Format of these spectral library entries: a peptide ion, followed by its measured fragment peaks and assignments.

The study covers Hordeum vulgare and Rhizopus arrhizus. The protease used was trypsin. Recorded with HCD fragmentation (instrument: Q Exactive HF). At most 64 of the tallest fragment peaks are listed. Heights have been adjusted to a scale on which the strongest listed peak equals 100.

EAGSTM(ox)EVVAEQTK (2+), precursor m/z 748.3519
114.061 | 21
130.050 | 20
138.687 | 25
210.853 | 100
248.161 | 23 <y2>
302.299 | 59
318.975 | 22
376.217 | 33 <y3>
505.262 | 29 <y4>
576.298 | 49 <y5>
604.411 | 23
675.364 | 53 <y6>
752.082 | 24
774.440 | 34 <y7>
903.468 | 54 <y8>
Estimated probability: 99%